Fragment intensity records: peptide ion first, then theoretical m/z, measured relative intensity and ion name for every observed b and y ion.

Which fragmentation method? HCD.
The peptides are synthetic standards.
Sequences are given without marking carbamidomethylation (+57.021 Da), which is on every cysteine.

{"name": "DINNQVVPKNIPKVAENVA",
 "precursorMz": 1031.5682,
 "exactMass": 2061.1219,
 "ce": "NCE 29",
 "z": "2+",
 "mzs": [1378.805, 1279.737, 1235.674, 987.044, 937.510, 827.462, 783.400, 684.331, 585.263, 457.204, 343.161, 229.118],
 "intensities": [1755, 10000, 4690, 4138, 3516, 6021, 4958, 6714, 7637, 2529, 2349, 1882],
 "ann": ["y13", "y12", "b11", "b18^2", "b17^2", "y8", "b7", "b6", "b5", "b4", "b3", "b2"]}

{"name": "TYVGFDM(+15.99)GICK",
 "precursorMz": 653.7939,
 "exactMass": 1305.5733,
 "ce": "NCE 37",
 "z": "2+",
 "mzs": [1042.470, 943.401, 886.380, 739.311, 624.284, 521.738, 477.249, 472.204, 443.694, 421.208, 420.228, 364.187, 307.143, 265.118, 147.113],
 "intensities": [1459, 4038, 700, 1613, 2288, 85, 3005, 111, 228, 99, 1080, 214, 8716, 10000, 875],
 "ann": ["y9", "y8", "y7", "y6", "y5", "y9^2", "y4", "y8^2", "y7^2", "b4", "y3", "b3", "y2", "b2", "y1"]}

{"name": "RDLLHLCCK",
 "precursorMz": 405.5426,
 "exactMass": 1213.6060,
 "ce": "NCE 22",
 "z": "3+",
 "mzs": [748.446, 717.317, 635.362, 580.258, 534.758, 498.303, 472.246, 467.174, 454.742, 385.219, 374.727, 359.162, 318.185, 307.143, 290.633, 272.135, 147.113],
 "intensities": [391, 1356, 1763, 6646, 804, 10000, 749, 3384, 1552, 4724, 1098, 4131, 6396, 901, 705, 820, 961],
 "ann": ["b6", "y5", "b5", "y4", "b8^2", "b4", "y7^2", "y3", "b7^2", "b3", "b6^2", "y5^2", "b5^2", "y2", "y4^2", "b2", "y1"]}

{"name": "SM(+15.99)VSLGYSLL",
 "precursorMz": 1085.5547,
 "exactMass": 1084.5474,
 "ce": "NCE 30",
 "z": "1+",
 "mzs": [954.460, 841.376, 754.344, 665.387, 591.281, 552.303, 495.281, 421.175, 334.143, 332.218, 245.186, 235.075],
 "intensities": [357, 789, 1628, 688, 2576, 389, 289, 2988, 6191, 452, 742, 10000],
 "ann": ["b9", "b8", "b7", "y6", "b6", "y5", "y4", "b4", "b3", "y3", "y2", "b2"]}

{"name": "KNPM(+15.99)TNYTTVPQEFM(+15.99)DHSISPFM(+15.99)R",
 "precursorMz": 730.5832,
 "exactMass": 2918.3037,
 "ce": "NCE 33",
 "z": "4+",
 "mzs": [1399.613, 1252.545, 1166.551, 1067.483, 990.483, 977.445, 966.435, 926.921, 877.387, 865.387, 853.424, 828.861, 766.392, 764.832, 756.342, 700.310, 653.308, 618.283, 588.281, 585.261, 566.276, 495.745, 487.233, 483.721, 433.197, 427.215, 351.666, 322.154, 283.641, 243.145, 175.119],
 "intensities": [154, 169, 877, 1625, 1182, 274, 479, 439, 10000, 1538, 1470, 868, 983, 1749, 875, 1210, 2598, 196, 376, 4414, 2323, 289, 716, 556, 1862, 110, 798, 89, 92, 717, 1060],
 "ann": ["y11", "y10", "b10", "b9", "y8", "y16^2", "b8", "y15^2", "y14^2", "b7", "y7", "y13^2", "y6", "y12^2", "b19^3", "y11^2", "y5", "y15^3", "b5", "y14^3", "y4", "y8^2", "b4", "b8^2", "b7^2", "y7^2", "b6^2", "y2", "y4^2", "b2", "y1"]}

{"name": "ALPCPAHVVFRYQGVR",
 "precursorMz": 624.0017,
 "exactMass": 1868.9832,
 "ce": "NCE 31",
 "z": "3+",
 "mzs": [843.438, 794.912, 714.897, 706.369, 666.370, 630.852, 622.331, 562.322, 512.788, 185.128, 175.119],
 "intensities": [6104, 1595, 10000, 396, 277, 429, 115, 157, 79, 405, 483],
 "ann": ["y14^2", "y13^2", "y12^2", "b12^2", "y11^2", "y10^2", "y5", "y9^2", "y8^2", "b2", "y1"]}

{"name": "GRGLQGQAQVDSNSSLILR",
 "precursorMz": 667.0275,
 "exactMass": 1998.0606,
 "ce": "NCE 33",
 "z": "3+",
 "mzs": [1110.565, 1004.537, 995.538, 889.510, 802.478, 699.840, 697.374, 688.435, 601.403, 514.371, 512.294, 498.273, 401.287, 288.203, 175.119],
 "intensities": [641, 10000, 1106, 7876, 5366, 622, 1331, 6226, 4353, 2529, 1175, 558, 2571, 3015, 4636],
 "ann": ["b11", "y9", "b10", "y8", "y7", "b14^2", "b7", "y6", "y5", "y4", "b5", "b10^2", "y3", "y2", "y1"]}

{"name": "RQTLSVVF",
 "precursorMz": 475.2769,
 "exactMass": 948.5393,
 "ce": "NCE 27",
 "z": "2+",
 "mzs": [784.468, 685.399, 586.331, 499.299, 392.737, 343.203, 293.669, 285.167, 265.155, 250.153, 166.086],
 "intensities": [5654, 10000, 1368, 220, 65, 123, 234, 114, 1537, 30, 4609],
 "ann": ["b7", "b6", "b5", "b4", "b7^2", "b6^2", "b5^2", "b2", "y2", "b4^2", "y1"]}

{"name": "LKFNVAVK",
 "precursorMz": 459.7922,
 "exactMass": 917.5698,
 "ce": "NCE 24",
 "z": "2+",
 "mzs": [805.493, 772.472, 677.398, 673.403, 602.366, 530.330, 503.298, 416.287, 403.250, 389.255, 337.205, 317.218, 246.181, 242.186, 147.113],
 "intensities": [844, 595, 10000, 430, 128, 696, 137, 187, 3608, 230, 53, 316, 409, 1665, 876],
 "ann": ["y7", "b7", "y6", "b6", "b5", "y5", "b4", "y4", "y7^2", "b3", "b6^2", "y3", "y2", "b2", "y1"]}

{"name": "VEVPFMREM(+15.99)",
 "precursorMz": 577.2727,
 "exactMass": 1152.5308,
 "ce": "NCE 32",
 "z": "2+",
 "mzs": [1054.470, 925.427, 826.359, 729.306, 582.237, 463.217, 413.683, 365.157, 328.187, 229.118, 166.053],
 "intensities": [313, 1146, 7700, 1361, 671, 685, 5225, 101, 448, 10000, 620],
 "ann": ["y8", "y7", "y6", "y5", "y4", "y7^2", "y6^2", "y5^2", "b3", "b2", "y1"]}

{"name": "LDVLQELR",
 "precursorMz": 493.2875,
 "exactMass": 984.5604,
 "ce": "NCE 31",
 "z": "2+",
 "mzs": [872.484, 757.457, 658.388, 545.304, 441.271, 417.246, 379.232, 329.698, 328.187, 288.203, 273.156, 229.118, 175.119],
 "intensities": [5518, 6807, 10000, 8408, 270, 1968, 495, 517, 3699, 1923, 241, 5815, 1307],
 "ann": ["y7", "y6", "y5", "y4", "b4", "y3", "y6^2", "y5^2", "b3", "y2", "y4^2", "b2", "y1"]}